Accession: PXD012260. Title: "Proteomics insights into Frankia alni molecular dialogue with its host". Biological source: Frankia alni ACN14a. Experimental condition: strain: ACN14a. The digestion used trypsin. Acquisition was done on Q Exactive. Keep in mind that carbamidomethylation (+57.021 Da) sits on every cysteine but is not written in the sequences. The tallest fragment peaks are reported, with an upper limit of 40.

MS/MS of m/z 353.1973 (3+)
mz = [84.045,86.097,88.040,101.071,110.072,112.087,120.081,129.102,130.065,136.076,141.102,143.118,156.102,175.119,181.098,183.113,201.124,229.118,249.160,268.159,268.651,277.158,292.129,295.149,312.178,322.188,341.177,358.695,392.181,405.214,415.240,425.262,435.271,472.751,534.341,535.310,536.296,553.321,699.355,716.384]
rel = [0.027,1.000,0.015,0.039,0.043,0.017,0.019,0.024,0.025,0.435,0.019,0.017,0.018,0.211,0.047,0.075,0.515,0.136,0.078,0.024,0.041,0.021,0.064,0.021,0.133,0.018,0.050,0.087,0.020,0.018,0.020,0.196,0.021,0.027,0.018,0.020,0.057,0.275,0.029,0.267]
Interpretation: IDLYQLHR (99%)
PTMs: none | Molecular formula: C48H76N14O13 | Monoisotopic mass: 1056.5716 Da | Mass error: -1.5 ppm | Matched intensity: 89% | Bonds covered: 7 of 7 | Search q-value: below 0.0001 | Protein: Oxidoreductase, NAD(P)-binding domain (FRAAL1839, Q0RPP1) | Location: 139-146 | Protein's organism: Frankia alni | Measured neutral mass: 1056.570 Da | Residues the ladder does not order: none
Peak assignments:
175.119  y1
312.178  y2
425.262  y3
553.321  y4
716.384  y5
358.695  y5++
415.240  y6++
472.751  y7++
229.118  b2
295.149  y2-NH3
535.310  y4-H2O
536.296  y4-NH3
268.651  y4-NH3++
699.355  y5-NH3
201.124  a2
292.129  internal-YQ
392.181  internal-DLY
405.214  internal-LYQ
84.045  imm(Q-NH3)
86.097  imm(L/I)
88.040  imm(D)
101.071  imm(Q)
110.072  imm(H)
112.087  imm(R-NH3)
136.076  imm(Y)